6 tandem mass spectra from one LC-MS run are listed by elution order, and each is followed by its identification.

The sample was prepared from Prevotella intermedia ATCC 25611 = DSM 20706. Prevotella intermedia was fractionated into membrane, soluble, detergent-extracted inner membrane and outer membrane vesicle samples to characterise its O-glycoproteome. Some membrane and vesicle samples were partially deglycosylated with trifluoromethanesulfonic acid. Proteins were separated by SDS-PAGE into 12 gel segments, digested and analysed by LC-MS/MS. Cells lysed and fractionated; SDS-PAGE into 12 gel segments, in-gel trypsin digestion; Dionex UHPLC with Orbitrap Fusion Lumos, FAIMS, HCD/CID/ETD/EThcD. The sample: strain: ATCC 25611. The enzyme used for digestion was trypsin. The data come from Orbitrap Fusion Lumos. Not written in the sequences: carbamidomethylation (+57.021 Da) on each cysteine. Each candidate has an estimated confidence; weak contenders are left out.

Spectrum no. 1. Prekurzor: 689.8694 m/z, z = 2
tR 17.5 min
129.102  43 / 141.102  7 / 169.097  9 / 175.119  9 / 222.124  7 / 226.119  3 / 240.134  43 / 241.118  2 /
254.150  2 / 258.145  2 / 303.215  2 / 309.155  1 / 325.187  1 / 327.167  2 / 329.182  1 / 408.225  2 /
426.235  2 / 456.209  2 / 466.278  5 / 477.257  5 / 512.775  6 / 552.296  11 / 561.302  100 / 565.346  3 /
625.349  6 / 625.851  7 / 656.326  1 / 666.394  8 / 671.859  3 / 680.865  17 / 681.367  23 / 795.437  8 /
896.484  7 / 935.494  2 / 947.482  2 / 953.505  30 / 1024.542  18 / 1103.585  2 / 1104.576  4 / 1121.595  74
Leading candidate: EKPAGTETVYKR, 0.99
Modified residues: none; Precursor error: -0.7 ppm; Bonds covered: 11 of 11; Order not fixed by the main ion series: none
Matched peaks:
129.102  43 "?" / 141.102  7 "PA-CO internal" / 169.097  9 "PA internal" / 175.119  9 "y1" / 222.124  7 "?" / 226.119  3 "PAG internal" / 240.134  43 "b2-H2O" / 241.118  2 "b2-NH3" /
254.150  2 "?" / 258.145  2 "b2" / 303.215  2 "y2" / 309.155  1 "?" / 325.187  1 "?" / 327.167  2 "PAGT internal" / 329.182  1 "?" / 408.225  2 "b4-H2O" /
426.235  2 "b4" / 456.209  2 "PAGTE internal" / 466.278  5 "y3" / 477.257  5 "y8^2+" / 512.775  6 "y9^2+" / 552.296  11 "y10-H2O^2+" / 561.302  100 "y10^2+" / 565.346  3 "y4" /
625.349  6 "y11^2+" / 625.851  7 "y11^2+ isotope" / 656.326  1 "?" / 666.394  8 "y5" / 671.859  3 "?" / 680.865  17 "precursor-H2O^2+" / 681.367  23 "precursor-H2O^2+ isotope" / 795.437  8 "y6" /
896.484  7 "y7" / 935.494  2 "y8-H2O" / 947.482  2 "?" / 953.505  30 "y8" / 1024.542  18 "y9" / 1103.585  2 "y10-H2O" / 1104.576  4 "y10-NH3" / 1121.595  74 "y10"

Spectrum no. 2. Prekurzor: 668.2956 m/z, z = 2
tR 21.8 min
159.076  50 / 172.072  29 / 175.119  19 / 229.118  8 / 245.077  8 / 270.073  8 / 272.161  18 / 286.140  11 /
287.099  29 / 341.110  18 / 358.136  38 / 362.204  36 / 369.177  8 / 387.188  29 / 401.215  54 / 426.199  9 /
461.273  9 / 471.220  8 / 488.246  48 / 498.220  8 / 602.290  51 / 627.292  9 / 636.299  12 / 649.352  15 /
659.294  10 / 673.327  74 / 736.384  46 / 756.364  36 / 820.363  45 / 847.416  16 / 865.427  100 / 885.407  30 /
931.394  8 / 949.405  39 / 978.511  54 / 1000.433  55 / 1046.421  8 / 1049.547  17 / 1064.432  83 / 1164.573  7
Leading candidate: TGLDEM(ox)ANSPER, 0.99
Modified residues: oxidation on M6; Precursor error: -0.4 ppm; Bonds covered: 9 of 11; Order not fixed by the main ion series: T1-G2, P10-E11
Matched peaks:
159.076  50 "b2" / 172.072  29 "?" / 175.119  19 "y1" / 229.118  8 "LD internal" / 245.077  8 "DE internal" / 270.073  8 "?" / 272.161  18 "b3" / 286.140  11 "GLD internal" /
287.099  29 "?" / 341.110  18 "?" / 358.136  38 "?" / 362.204  36 "?" / 369.177  8 "b4-H2O" / 387.188  29 "b4" / 401.215  54 "y3" / 426.199  9 "?" /
461.273  9 "?" / 471.220  8 "y4-NH3" / 488.246  48 "y4" / 498.220  8 "b5-H2O" / 602.290  51 "y5" / 627.292  9 "?" / 636.299  12 "precursor-CH4SO^2+" / 649.352  15 "?" /
659.294  10 "precursor-H2O^2+" / 673.327  74 "y6" / 736.384  46 "?" / 756.364  36 "y7-CH4SO" / 820.363  45 "y7" / 847.416  16 "?" / 865.427  100 "?" / 885.407  30 "y8-CH4SO" /
931.394  8 "y8-H2O" / 949.405  39 "y8" / 978.511  54 "?" / 1000.433  55 "y9-CH4SO" / 1046.421  8 "y9-H2O" / 1049.547  17 "?" / 1064.432  83 "y9" / 1164.573  7 "?"
Probably co-isolated: NGDAIESSTVSQK/2 at m/z 668.32, with b2 172.072, b3 287.099, b4 358.136, y3 362.204, y4 461.273, y6 649.352, y7 736.384, y8 865.427, y9 978.511, y10 1049.547, y11 1164.573

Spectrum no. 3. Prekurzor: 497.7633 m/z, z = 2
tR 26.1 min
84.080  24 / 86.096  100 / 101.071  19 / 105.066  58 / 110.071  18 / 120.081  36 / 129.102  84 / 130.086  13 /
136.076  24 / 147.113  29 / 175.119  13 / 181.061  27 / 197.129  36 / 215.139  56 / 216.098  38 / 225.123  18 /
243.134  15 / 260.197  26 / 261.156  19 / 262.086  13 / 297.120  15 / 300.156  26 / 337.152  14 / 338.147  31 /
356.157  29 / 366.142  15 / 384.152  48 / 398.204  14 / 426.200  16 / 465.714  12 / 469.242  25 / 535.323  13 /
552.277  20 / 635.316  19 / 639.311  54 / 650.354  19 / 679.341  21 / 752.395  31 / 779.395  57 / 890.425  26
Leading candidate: ELLSYQNK, 0.99
Modified residues: none; Precursor error: -1.1 ppm; Bonds covered: 5 of 7; Protein match: Haloacid dehalogenase (CUB97_09210, A0A2M8MBE9); Taxon: Prevotella intermedia; Order not fixed by the main ion series: E1-L2, Y5-Q6
Matched peaks:
84.080  24 "imm. K-NH3" / 86.096  100 "imm. L/I" / 101.071  19 "imm. Q" / 105.066  58 "?" / 110.071  18 "?" / 120.081  36 "?" / 129.102  84 "y1-H2O" / 130.086  13 "y1-NH3" /
136.076  24 "imm. Y" / 147.113  29 "y1" / 175.119  13 "?" / 181.061  27 "?" / 197.129  36 "?" / 215.139  56 "a2" / 216.098  38 "?" / 225.123  18 "b2-H2O" /
243.134  15 "b2" / 260.197  26 "?" / 261.156  19 "y2" / 262.086  13 "?" / 297.120  15 "?" / 300.156  26 "?" / 337.152  14 "?" / 338.147  31 "?" /
356.157  29 "?" / 366.142  15 "?" / 384.152  48 "?" / 398.204  14 "?" / 426.200  16 "?" / 465.714  12 "?" / 469.242  25 "?" / 535.323  13 "?" /
552.277  20 "y4" / 635.316  19 "?" / 639.311  54 "y5" / 650.354  19 "?" / 679.341  21 "?" / 752.395  31 "y6" / 779.395  57 "?" / 890.425  26 "?"

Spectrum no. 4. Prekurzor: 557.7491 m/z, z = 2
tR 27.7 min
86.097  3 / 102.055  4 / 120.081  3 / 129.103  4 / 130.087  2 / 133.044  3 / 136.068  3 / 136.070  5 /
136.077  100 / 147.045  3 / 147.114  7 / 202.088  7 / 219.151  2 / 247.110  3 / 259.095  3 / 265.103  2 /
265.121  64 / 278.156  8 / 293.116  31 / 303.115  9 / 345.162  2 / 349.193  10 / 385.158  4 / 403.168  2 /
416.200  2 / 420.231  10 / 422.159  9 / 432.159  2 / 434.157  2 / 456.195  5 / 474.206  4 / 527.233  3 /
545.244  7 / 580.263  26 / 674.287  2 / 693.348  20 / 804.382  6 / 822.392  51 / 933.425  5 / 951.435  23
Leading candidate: YEEICAAMK, 0.99
Modified residues: only the fixed ones; Precursor error: +0.2 ppm; Bonds covered: 8 of 8; Protein match: Glyceraldehyde-3-phosphate dehydrogenase (gap, A0A0S3UIF6); Taxon: Prevotella intermedia; Order not fixed by the main ion series: none
Matched peaks:
86.097  3 "imm. L/I" / 102.055  4 "imm. E" / 120.081  3 "?" / 129.103  4 "y1-H2O" / 130.087  2 "y1-NH3" / 133.044  3 "imm. C(cam)" / 136.068  3 "?" / 136.070  5 "?" /
136.077  100 "imm. Y" / 147.045  3 "?" / 147.114  7 "y1" / 202.088  7 "?" / 219.151  2 "?" / 247.110  3 "?" / 259.095  3 "EE internal" / 265.103  2 "?" /
265.121  64 "a2" / 278.156  8 "y2" / 293.116  31 "b2" / 303.115  9 "CAA internal" / 345.162  2 "ICA internal" / 349.193  10 "y3" / 385.158  4 "EIC-H2O internal" / 403.168  2 "EIC internal" /
416.200  2 "ICAA internal" / 420.231  10 "y4" / 422.159  9 "b3" / 432.159  2 "?" / 434.157  2 "CAAM internal" / 456.195  5 "?" / 474.206  4 "EICA internal" / 527.233  3 "?" /
545.244  7 "?" / 580.263  26 "y5" / 674.287  2 "?" / 693.348  20 "y6" / 804.382  6 "y7-H2O" / 822.392  51 "y7" / 933.425  5 "y8-H2O" / 951.435  23 "y8"

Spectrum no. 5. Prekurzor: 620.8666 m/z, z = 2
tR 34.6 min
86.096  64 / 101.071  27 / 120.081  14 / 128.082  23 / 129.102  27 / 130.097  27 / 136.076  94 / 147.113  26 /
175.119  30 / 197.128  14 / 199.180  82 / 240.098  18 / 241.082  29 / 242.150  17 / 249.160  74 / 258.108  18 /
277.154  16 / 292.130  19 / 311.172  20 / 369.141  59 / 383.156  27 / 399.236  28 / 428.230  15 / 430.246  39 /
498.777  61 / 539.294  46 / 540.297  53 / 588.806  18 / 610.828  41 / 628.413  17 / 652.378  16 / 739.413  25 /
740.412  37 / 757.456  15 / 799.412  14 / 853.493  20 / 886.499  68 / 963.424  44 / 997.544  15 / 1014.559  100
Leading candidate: IIQEEQILVR, 0.99
Modified residues: none; Precursor error: -0.0 ppm; Bonds covered: 5 of 9; Order not fixed by the main ion series: Q6-V9
Matched peaks:
86.096  64 "imm. L/I" / 101.071  27 "imm. Q" / 120.081  14 "?" / 128.082  23 "?" / 129.102  27 "?" / 130.097  27 "?" / 136.076  94 "?" / 147.113  26 "?" /
175.119  30 "y1" / 197.128  14 "?" / 199.180  82 "a2" / 240.098  18 "?" / 241.082  29 "?" / 242.150  17 "?" / 249.160  74 "?" / 258.108  18 "?" /
277.154  16 "?" / 292.130  19 "?" / 311.172  20 "?" / 369.141  59 "?" / 383.156  27 "?" / 399.236  28 "?" / 428.230  15 "?" / 430.246  39 "?" /
498.777  61 "y8-H2O^2+" / 539.294  46 "?" / 540.297  53 "?" / 588.806  18 "?" / 610.828  41 "?" / 628.413  17 "y5" / 652.378  16 "?" / 739.413  25 "?" /
740.412  37 "?" / 757.456  15 "y6" / 799.412  14 "?" / 853.493  20 "?" / 886.499  68 "y7" / 963.424  44 "?" / 997.544  15 "?" / 1014.559  100 "y8"

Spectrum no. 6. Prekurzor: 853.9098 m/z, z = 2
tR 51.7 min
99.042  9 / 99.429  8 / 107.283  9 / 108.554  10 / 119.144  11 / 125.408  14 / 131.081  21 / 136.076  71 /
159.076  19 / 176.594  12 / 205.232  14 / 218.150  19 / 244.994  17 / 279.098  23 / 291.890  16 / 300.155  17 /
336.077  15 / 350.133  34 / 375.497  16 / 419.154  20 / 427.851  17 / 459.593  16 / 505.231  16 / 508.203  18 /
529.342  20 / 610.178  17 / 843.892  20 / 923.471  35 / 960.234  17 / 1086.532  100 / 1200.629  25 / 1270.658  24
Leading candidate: SAYDALYTCLMTVAK, 0.90
Modified residues: only the fixed ones; Precursor error: -0.3 ppm; Bonds covered: 6 of 14; Protein match: Isoleucine--tRNA ligase (ileS, A0AAD1BKA8); Taxon: Prevotella intermedia; Order not fixed by the main ion series: S1-A2, Y3-D4, T8-V13, A14-K15
Matched peaks:
99.042  9 "?" / 99.429  8 "?" / 107.283  9 "?" / 108.554  10 "?" / 119.144  11 "?" / 125.408  14 "?" / 131.081  21 "a2" / 136.076  71 "imm. Y" /
159.076  19 "b2" / 176.594  12 "?" / 205.232  14 "?" / 218.150  19 "y2" / 244.994  17 "?" / 279.098  23 "YD internal" / 291.890  16 "?" / 300.155  17 "DAL internal" /
336.077  15 "?" / 350.133  34 "AYD internal" / 375.497  16 "?" / 419.154  20 "b4-H2O" / 427.851  17 "?" / 459.593  16 "?" / 505.231  16 "?" / 508.203  18 "b5" /
529.342  20 "?" / 610.178  17 "?" / 843.892  20 "?" / 923.471  35 "y8" / 960.234  17 "?" / 1086.532  100 "y9" / 1200.629  25 "?" / 1270.658  24 "y11"